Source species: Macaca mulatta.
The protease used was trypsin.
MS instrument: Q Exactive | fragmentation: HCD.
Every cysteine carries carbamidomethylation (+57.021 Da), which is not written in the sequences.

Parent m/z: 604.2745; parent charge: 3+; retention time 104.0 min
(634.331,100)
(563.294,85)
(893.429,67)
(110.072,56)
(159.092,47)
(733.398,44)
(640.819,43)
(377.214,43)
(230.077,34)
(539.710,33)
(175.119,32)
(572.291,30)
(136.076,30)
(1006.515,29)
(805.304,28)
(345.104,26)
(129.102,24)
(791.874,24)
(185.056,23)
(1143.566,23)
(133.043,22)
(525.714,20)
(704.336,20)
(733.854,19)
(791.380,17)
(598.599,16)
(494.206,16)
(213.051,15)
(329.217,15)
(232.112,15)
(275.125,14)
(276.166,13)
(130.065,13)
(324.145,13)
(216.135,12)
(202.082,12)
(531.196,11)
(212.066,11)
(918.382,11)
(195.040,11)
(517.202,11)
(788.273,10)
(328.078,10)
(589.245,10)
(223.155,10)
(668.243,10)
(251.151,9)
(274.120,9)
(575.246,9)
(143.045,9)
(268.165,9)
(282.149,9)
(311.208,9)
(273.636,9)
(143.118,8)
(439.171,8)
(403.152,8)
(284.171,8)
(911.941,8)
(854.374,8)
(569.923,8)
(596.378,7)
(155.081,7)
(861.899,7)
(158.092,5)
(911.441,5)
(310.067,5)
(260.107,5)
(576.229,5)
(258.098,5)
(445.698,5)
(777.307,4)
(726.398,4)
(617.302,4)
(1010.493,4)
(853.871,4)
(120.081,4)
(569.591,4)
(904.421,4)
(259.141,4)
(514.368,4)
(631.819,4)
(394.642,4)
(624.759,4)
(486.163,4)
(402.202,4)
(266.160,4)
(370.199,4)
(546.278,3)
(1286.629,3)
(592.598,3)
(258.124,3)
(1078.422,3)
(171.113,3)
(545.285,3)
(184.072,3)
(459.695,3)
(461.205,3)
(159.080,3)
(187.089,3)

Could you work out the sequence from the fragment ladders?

Precursor neutral mass is 1809.802 Da (m/z 604.2745, charge state 3+).

The y series goes from the C-terminus, and its starting value is water plus a proton (19.018):
y1 175.119: +156.101 = R
y2 276.166: +101.047 = T
y3 377.214: +101.048 = T
y4 563.294: +186.080 = W
y5 634.331: +71.037 = A
y6 733.398: +99.067 = V
y7 893.429: +160.031 = C(+57.02)
y8 1006.515: +113.086 = L/I
y9 1143.566: +137.051 = H
From the last y ion to the intact peptide (MH+): 667.24 = a gap that this step does not resolve

b series, read from the N-terminus, beginning at a proton (1.007):
b2 230.077: +229.070 = possibly D + N (order not shown)
b3 345.104: +115.027 = D
b5 668.243: +323.139 = possibly H + W (order not shown)
b6 805.304: +137.061 = H
b7 918.382: +113.078 = L/I
b8 1078.422: +160.040 = C(+57.02)

Result: (229.070 Da)D(323.139 Da)HLCVAWTTR, incomplete where a mass is shown. I and L are not distinguished.

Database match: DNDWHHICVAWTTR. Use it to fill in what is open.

The gap of 229.070 is DN, calculated 229.070.
The gap of 323.139 is WH, calculated 323.138.
The whole peptide comes to 1809.801 Da, against 1809.802 measured.

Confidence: high
Assignments: 110.07 = immonium H; 133.04 = immonium C(cam); 143.12 = int VA-CO; 158.09 = y1-NH3; 159.09 = immonium W; 171.11 = int VA; 175.12 = y1; 202.08 = a2; 212.07 = b2-H2O; 213.05 = b2-NH3; 223.16 = int HI-CO; 230.08 = b2; 232.11 = int CV-CO; 251.15 = int HI; 258.12 = int AW; 259.14 = y2-NH3; 260.11 = int CV; 273.64 = y4-NH3++; 274.12 = int IC; 275.13 = int HH; 276.17 = y2; 282.15 = y4++; 324.15 = int WH; 328.08 = b3-NH3; 345.10 = b3; 377.21 = y3; 394.64 = b6-NH3++; 403.15 = b6++; 439.17 = int DWH; 459.70 = b7++; 461.21 = int WHH; 531.20 = b8-NH3++; 539.71 = b8++; 545.29 = y4-H2O; 563.29 = y4; 572.29 = y9++; 576.23 = int DWHH; 589.25 = b9++; 598.60 = p-NH3+++; 617.30 = y5-NH3; 624.76 = b10++; 631.82 = y10-H2O++; 634.33 = y5; 640.82 = y10++; 668.24 = b5; 733.40 = y6; 733.85 = y11++; 777.31 = a6; 788.27 = b6-NH3; 791.38 = y12++; 805.30 = b6; 893.43 = y7; 918.38 = b7; 1006.52 = y8; 1078.42 = b8; 1143.57 = y9